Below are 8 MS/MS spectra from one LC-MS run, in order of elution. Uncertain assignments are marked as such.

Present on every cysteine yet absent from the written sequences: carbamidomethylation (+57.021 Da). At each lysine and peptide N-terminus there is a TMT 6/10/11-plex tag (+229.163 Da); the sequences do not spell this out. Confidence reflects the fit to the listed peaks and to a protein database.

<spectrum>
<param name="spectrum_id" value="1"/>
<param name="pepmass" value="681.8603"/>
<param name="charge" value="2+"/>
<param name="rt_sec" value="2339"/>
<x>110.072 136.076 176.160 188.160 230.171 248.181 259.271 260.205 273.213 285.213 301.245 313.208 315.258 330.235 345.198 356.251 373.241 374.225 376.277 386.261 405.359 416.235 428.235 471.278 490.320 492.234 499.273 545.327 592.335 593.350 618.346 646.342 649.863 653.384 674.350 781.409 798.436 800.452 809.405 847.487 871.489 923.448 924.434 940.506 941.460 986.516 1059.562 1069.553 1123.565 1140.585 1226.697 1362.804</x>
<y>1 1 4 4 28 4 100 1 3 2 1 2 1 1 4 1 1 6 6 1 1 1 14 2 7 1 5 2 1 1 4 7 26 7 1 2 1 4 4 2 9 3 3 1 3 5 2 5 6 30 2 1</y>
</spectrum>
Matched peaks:
376.277	y1 +K
490.320	y2 +N
653.384	y3 +Y
800.452	y4 +F
871.489	y5 +A
986.516	y6 +N[Deamidated]
492.234	b2 +M[Oxidation]N[Deamidated]
428.235	b2-CH4SO
499.273	b3-CH4SO
646.342	b4-CH4SO
809.405	b5-CH4SO
923.448	b6-CH4SO
649.863	p-CH4SO++
136.076	immonium Y
230.171	tag ion
Top hit: M[Oxidation]N[Deamidated]AFYNK, 90%

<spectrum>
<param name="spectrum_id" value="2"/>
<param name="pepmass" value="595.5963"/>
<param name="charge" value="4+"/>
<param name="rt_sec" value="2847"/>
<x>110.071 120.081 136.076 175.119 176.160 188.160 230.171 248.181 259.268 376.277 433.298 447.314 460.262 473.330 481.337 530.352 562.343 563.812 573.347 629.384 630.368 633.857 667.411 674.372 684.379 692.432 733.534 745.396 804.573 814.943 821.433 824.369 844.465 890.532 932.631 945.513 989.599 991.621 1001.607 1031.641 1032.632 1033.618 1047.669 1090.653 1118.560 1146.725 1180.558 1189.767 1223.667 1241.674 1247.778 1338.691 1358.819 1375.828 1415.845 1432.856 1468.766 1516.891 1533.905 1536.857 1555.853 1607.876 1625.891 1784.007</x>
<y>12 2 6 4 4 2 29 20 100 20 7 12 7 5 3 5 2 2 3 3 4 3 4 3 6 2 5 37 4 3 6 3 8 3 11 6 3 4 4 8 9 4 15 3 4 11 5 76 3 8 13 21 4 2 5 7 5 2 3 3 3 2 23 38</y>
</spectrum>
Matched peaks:
376.277	y1 +K
733.534	y2 +K
804.573	y3 +A
932.631	y4 +Q
1047.669	y5 +D
1146.725	y6 +V
1247.778	y7 +T
1375.828	y8 +Q
1432.856	y9 +G
1533.905	y10 +T
460.262	b2 +TE
573.347	b3 +I
630.368	b4 +G
745.396	b5 +D
844.465	b6 +V
945.513	b7 +T
1358.819	y8-NH3
1516.891	y10-NH3
230.171	tag ion
Top hit: TEIGDVTGQTVDQAKK as its M+2 isotope, 99%

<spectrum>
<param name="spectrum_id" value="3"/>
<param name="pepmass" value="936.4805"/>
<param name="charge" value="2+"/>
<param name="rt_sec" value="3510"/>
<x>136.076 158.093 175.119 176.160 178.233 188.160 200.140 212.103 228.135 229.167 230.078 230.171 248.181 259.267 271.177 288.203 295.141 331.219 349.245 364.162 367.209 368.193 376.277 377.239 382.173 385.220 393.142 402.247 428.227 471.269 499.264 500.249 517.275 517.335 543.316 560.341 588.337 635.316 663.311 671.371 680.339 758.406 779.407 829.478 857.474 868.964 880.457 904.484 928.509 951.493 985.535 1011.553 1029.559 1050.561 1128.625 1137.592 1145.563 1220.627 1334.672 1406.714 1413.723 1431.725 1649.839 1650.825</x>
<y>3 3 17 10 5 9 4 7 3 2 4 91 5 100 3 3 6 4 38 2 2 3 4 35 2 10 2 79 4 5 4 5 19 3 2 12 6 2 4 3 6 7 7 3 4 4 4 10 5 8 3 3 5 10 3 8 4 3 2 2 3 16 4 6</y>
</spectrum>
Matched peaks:
175.119	y1 +R
288.203	y2 +L
402.247	y3 +N
517.275	y4 +N[Deamidated]
680.339	y5 +Y
779.407	y6 +V
880.457	y7 +T
951.493	y8 +A
1050.561	y9 +V
1137.592	y10 +S
377.239	b1 +F
588.337	b3 +PN
158.093	y1-NH3
271.177	y2-NH3
385.220	y3-NH3
499.264	y4-H2O
500.249	y4-NH3
663.311	y5-NH3
1220.627	y11-CH4SO
1334.672	y12-CH4SO
1431.725	y13-CH4SO
671.371	b4-CH4SO
758.406	b5-CH4SO
857.474	b6-CH4SO
928.509	b7-CH4SO
1029.559	b8-CH4SO
1128.625	b9-CH4SO
1406.714	b11-CH4SO
349.245	a1
560.341	a3
904.484	p-CH4SO++
200.140	internal NL-CO
212.103	internal PN
228.135	internal NL
230.078	internal N[Deamidated]N
393.142	internal YN[Deamidated]N
136.076	immonium Y
230.171	tag ion
Top hit: FPNM[Oxidation]SVATVYN[Deamidated]NLR, 99%

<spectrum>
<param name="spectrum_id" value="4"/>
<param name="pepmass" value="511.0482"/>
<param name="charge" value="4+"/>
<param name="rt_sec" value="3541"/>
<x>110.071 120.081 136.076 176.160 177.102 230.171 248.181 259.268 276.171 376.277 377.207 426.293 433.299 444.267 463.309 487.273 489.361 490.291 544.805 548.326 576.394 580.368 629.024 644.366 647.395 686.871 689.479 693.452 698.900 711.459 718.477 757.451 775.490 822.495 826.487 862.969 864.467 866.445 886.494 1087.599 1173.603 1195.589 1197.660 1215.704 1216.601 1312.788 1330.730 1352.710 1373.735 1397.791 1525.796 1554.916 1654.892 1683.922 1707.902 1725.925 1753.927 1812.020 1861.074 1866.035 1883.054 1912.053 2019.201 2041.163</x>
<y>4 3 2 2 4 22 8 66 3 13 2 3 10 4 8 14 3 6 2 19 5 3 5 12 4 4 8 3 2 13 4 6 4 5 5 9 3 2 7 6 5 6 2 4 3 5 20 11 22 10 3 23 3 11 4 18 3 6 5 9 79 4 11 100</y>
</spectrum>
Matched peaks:
376.277	y1 +K
463.309	y2 +S
576.394	y3 +L
689.479	y4 +L
826.487	y5 +D[Cation:Na]
1312.788	y7 +KE
1554.916	y9 +LE
487.273	b3 +AAD
1215.704	b7
1352.710	b8 +D[Cation:Na]
230.171	tag ion
Top hit: AADLEKEDLLSK with a sodium ion in place of a proton (+21.982 Da) (unlocalised), 40%

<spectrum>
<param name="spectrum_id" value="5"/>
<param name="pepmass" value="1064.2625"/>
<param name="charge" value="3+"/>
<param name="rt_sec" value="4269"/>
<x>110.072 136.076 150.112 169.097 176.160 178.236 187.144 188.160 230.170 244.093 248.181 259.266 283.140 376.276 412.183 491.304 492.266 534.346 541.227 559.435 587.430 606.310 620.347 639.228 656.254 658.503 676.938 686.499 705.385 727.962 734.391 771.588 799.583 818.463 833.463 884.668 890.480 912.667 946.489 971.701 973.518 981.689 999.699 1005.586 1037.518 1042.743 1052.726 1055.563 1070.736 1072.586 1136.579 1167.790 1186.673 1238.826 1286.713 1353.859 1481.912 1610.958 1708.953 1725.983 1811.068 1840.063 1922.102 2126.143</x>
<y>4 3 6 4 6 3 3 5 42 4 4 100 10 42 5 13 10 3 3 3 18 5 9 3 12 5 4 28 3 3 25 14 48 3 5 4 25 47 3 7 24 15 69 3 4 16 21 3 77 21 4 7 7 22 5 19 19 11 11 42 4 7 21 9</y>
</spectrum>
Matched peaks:
376.276	y1 +K
491.304	y2 +D
620.347	y3 +E
734.391	y4 +N
833.463	y5 +V
890.480	y6 +G
1037.518	y7 +M[Oxidation]
1136.579	y8 +V
587.430	b1 +K
686.499	b2 +V
799.583	b3 +I
912.667	b4 +I
999.699	b5 +S
1070.736	b6 +A
1167.790	b7 +P
1238.826	b8 +A
676.938	b9++ +N
1481.912	b10 +E
1610.958	b11 +E
1725.983	b12 +D
973.518	y7-CH4SO
1072.586	y8-CH4SO
1286.713	y10-CH4SO
981.689	b5-H2O
1052.726	b6-H2O
1708.953	b12-NH3
1922.102	b14-H2O
559.435	a1
658.503	a2
771.588	a3
884.668	a4
971.701	a5
1042.743	a6
169.097	internal AP
244.093	internal NE
283.140	internal PAN
412.183	internal PANE
541.227	internal PANEE
656.254	internal PANEED
230.170	tag ion
Top hit: KVIISAPANEEDITIVM[Oxidation]GVNEDK as its M+2 isotope, 99%

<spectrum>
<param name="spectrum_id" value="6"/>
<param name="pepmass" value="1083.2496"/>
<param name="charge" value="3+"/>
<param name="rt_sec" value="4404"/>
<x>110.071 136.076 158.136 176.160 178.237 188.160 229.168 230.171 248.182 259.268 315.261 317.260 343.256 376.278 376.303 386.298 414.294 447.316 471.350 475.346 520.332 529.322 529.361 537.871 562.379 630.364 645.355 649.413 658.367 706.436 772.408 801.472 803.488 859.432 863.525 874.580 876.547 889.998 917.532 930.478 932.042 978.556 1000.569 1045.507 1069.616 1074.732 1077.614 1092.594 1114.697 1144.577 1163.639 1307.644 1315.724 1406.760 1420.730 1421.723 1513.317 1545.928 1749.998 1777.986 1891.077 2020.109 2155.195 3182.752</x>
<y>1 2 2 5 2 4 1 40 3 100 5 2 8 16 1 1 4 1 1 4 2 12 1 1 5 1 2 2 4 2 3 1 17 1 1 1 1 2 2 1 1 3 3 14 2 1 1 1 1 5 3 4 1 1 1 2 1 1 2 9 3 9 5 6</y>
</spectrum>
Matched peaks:
376.278	y1 +K
475.346	y2 +V
562.379	y3 +S
649.413	y4 +S
706.436	y5 +G
803.488	y6 +P
917.532	y7 +N
343.256	b1 +L
414.294	b2 +A
529.322	b3 +D
658.367	b4 +E
772.408	b5 +N
930.478	b7 +SA
1045.507	b8 +D
1144.577	b9 +V
1307.644	b10 +Y
1420.730	b11 +L
1777.986	b12 +K
1891.077	b13 +L
2020.109	b14 +E
1000.569	y8-CH4SO
1163.639	y9-CH4SO
315.261	a1
386.298	a2
1749.998	a12
136.076	immonium Y
230.171	tag ion
1421.723	b11 isotope
Top hit: LADENSADVYLKLEYM[Oxidation]NPGSSVK as its M+1 isotope, 99%

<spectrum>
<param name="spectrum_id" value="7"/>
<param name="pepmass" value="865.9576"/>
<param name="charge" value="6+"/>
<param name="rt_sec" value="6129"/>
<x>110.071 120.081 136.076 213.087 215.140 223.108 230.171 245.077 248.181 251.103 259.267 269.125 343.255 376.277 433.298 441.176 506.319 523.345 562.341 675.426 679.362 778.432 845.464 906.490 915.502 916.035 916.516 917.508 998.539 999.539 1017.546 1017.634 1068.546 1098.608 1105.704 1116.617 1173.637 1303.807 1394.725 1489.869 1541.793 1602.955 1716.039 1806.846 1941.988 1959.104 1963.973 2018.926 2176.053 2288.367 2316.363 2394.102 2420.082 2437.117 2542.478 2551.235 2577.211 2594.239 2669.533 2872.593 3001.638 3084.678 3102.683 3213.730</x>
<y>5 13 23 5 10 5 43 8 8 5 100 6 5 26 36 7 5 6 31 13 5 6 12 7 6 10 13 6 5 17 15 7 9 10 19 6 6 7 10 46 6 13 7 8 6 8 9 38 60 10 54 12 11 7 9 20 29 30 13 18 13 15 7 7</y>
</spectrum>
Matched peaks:
376.277	y1 +K
433.298	y2 +G
562.341	y3 +E
675.426	y4 +L
1068.546	y7 +DDY
343.255	b1 +L
506.319	b2 +Y
1105.704	b5 +LKE
1303.807	b7 +PT
1489.869	b9 +AD
1602.955	b10 +L
1716.039	b11 +L
916.035	b12++ +D
2542.478	b16
2872.593	b19 +QSD
3001.638	b20 +E
3102.683	b21 +T
3084.678	b21-H2O
3213.730	b22-H2O
136.076	immonium Y
230.171	tag ion
Top hit: LYLKEPTADLLDEKPQQSDETELGISYDEIDDYLEGK as its M+1 isotope, 90%

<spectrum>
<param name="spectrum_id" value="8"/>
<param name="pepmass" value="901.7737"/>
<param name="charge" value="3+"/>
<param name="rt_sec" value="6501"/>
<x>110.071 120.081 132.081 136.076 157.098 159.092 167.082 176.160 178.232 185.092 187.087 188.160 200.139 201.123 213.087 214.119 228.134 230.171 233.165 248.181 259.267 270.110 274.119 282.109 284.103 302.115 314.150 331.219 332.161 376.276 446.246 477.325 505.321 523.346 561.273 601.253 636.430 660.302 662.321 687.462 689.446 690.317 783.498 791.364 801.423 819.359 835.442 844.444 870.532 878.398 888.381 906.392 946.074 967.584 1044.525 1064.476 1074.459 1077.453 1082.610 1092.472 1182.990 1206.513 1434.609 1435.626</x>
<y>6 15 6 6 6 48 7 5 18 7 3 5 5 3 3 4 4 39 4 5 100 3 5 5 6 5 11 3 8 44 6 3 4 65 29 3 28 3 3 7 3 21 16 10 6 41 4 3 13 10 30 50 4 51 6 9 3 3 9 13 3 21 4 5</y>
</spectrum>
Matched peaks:
376.276	y1 +K
523.346	y2 +F
636.430	y3 +I
783.498	y4 +F
870.532	y5 +S
967.584	y6 +P
1082.610	y7 +D
331.219	b1 +T
446.246	b2 +D
561.273	b3 +D
690.317	b4 +E
819.359	b5 +E
906.392	b6 +S
1092.472	b7 +W
1206.513	b8 +N
888.381	b6-H2O
1074.459	b7-H2O
662.321	a4
791.364	a5
878.398	a6
1064.476	a7
157.098	internal PS-CO
167.082	internal PS-H2O
185.092	internal PS
200.139	internal NI-CO
213.087	internal DP
228.134	internal NI
274.119	internal SW
302.115	internal DW
314.150	internal PSF-H2O
332.161	internal PSF
120.081	immonium F
159.092	immonium W
230.171	tag ion
Top hit: TDDEESWNIDWDPSFIFK as its M+1 isotope, 99%

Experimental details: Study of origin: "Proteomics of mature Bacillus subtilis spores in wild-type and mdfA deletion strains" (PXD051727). The material is from Bacillus subtilis PY79. Sample conditions: strain: PY79; material: mature spores; extract: high pH reversed-phase peptide fraction; fraction: 4. Protein digestion was performed with trypsin. Source instrument: Orbitrap Fusion.